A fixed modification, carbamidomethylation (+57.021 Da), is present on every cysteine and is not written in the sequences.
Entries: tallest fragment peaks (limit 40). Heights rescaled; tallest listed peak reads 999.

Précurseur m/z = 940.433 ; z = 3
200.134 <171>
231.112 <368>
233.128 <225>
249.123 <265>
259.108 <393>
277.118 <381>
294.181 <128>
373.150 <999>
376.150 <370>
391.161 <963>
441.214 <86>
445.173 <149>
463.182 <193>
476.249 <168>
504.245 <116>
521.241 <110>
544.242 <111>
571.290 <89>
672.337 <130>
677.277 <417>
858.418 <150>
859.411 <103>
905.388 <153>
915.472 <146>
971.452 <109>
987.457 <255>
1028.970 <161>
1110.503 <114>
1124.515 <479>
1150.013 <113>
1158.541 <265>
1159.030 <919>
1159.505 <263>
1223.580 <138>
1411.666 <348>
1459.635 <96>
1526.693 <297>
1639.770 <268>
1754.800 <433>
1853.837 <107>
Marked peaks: 249.123 (a2), 259.108 (b2-H2O), 277.118 (b2), 294.181 (y2), 373.150 (b3-H2O), 376.150 (internal-PYD), 391.161 (b3), 463.182 (internal-PYDS), 476.249 (a4), 504.245 (b4), 571.290 (y4), 672.337 (y5), 677.277 (internal-PYDSVD), 858.418 (y6), 987.457 (y7), 1124.515 (y8), 1150.013 (y19-NH3++), 1158.541 (y19++), 1223.580 (y9), 1411.666 (y11), 1526.693 (y12), 1639.770 (y13), 1754.800 (y14)
Likeliest peptide: EFNIPYDSVDIDSTVHEWTNYFK - 0.99
Chemical formula: C130H179N29O42
Monoisotopic mass: 2818.2762 Da
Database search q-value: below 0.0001
Source protein: Galactokinase (SMACR_03772, A0A8S8ZGU7)
Residues: 107-129
Organism: Sordaria macrospora
Precursor neutral mass: 2818.277 Da

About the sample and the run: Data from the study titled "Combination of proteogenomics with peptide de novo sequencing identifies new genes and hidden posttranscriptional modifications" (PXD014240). In terms of species, the sample is from Sordaria macrospora. The sample: strain: R19027 (wild type); genotype: wild type; genome: PRJNA391581; material: mycelium; time: 7 days; medium: BMM liquid medium; method: trypsin digestion, pH 8. Digested with trypsin.